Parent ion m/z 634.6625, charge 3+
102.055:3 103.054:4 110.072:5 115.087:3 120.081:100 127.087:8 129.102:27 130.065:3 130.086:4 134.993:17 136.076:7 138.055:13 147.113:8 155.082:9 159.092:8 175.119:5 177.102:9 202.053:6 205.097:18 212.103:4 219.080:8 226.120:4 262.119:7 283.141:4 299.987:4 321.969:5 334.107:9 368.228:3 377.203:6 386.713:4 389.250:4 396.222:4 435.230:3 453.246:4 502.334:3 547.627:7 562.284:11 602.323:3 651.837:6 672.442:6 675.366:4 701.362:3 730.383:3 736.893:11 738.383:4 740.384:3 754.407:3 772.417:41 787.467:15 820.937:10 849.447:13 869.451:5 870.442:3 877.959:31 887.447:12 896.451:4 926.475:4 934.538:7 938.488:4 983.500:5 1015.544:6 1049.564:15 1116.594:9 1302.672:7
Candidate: FGGPAGLWTKDPLGQTEK (0.99)
Modified residues: none
Chemical formula: C87H132N22O26
Calculated monoisotopic mass: 1900.9683 Da
Intensity explained: 68%
Source protein: Olfactomedin-like protein 3 (OLFML3, Q9NRN5)
Residues: 151-168
Observed mass: 1900.966 Da
Order taken from the database: P4-A5, G6-L7, G14-Q15, T16-E17
Identified fragments: 102.06 is immonium E, 120.08 is immonium F, 127.09 is GP-CO internal, 129.10 is y1-H2O, 130.09 is y1-NH3, 147.11 is y1, 155.08 is GP internal, 159.09 is immonium W, 177.10 is a2, 205.10 is b2, 212.10 is GGP internal, 226.12 is GPA internal, 262.12 is b3, 283.14 is GGPA internal, 377.20 is y3, 386.71 is y7++, 396.22 is PLGQ internal, 547.63 is y15+++, 562.28 is y5, 651.84 is y11++, 675.37 is y6, 736.89 is y13++, 754.41 is y7-H2O, 772.42 is y7, 820.94 is y15++, 849.45 is y16++, 877.96 is y17++, 887.45 is b9, 1015.54 is b10, 1116.59 is y10, 1302.67 is y11

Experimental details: Source species: Homo sapiens. Sample conditions: run type: fraction series; material: ureter tissue; clinical group: healthy; extract: whole tissue protein extract, OFFGel isoelectric focusing prefractionation, tryptic digest; method: Q Exactive, 120 min reversed-phase gradient, DDA; fraction: OFFGel fraction 6. Proteolysis: trypsin. Fragmentation by HCD.